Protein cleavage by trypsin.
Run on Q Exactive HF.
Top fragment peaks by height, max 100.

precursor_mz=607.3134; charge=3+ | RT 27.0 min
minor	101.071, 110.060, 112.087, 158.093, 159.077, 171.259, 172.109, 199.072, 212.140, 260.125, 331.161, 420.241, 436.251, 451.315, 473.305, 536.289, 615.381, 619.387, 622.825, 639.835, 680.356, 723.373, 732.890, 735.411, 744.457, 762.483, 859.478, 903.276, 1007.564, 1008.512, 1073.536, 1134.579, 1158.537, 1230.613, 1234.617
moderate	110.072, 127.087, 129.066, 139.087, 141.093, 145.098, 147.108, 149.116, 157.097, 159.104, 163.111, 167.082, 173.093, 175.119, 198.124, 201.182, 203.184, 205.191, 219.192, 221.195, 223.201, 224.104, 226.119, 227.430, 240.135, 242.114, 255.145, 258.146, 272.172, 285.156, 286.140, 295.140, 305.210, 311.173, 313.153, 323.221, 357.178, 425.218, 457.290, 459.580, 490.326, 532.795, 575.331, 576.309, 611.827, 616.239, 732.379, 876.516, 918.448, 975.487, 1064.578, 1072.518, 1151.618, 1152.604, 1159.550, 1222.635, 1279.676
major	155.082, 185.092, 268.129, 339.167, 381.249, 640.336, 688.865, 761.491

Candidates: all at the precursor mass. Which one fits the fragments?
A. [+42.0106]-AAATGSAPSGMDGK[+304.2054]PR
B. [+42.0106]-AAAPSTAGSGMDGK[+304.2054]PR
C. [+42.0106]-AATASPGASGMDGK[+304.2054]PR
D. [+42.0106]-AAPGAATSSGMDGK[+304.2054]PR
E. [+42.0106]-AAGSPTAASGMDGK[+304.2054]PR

Answer C: [+42.0106]-AATASPGASGMDGK[+304.2054]PR. Matched b and y ion counts: 13 for A, 13 for B, 19 for C, 12 for D and 14 for E.

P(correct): 99%
What each peak is:
m/z 101.071: internal GA-CO
m/z 112.087: imm R-NH3
m/z 127.087: internal PG-CO
m/z 129.066: internal GA
m/z 145.098: internal AT-CO
m/z 155.082: internal PG
m/z 157.097: a2+
m/z 158.093: y1-NH3+
m/z 159.077: internal AS
m/z 167.082: b2-H2O+
m/z 173.093: internal AT
m/z 175.119: y1+
m/z 185.092: b2+
m/z 224.104: internal SPG-H2O
m/z 226.119: internal PGA
m/z 242.114: internal SPG
m/z 255.145: y2-NH3+
m/z 258.146: a3+
m/z 260.125: internal TAS
m/z 268.129: b3-H2O+
m/z 272.172: y2+
m/z 286.140: b3+
m/z 305.210: tag ion
m/z 313.153: internal ASPG
m/z 331.161: internal ATAS
m/z 339.167: b4-H2O+
m/z 357.178: b4+
m/z 381.249: y4++
m/z 490.326: internal GK[+304.2054]
m/z 532.795: y7++
m/z 576.309: y8++
m/z 611.827: y9++
m/z 640.336: y10++
m/z 680.356: y11-NH3++
m/z 688.865: y11++
m/z 723.373: y12-H2O++
m/z 732.379: y12++
m/z 744.457: y4-NH3+
m/z 761.491: y4+
m/z 859.478: y5-NH3+
m/z 876.516: y5+
m/z 1007.564: y6+
m/z 1064.578: y7+
m/z 1134.579: y8-NH3+
m/z 1151.618: y8+
m/z 1222.635: y9+
m/z 1279.676: y10+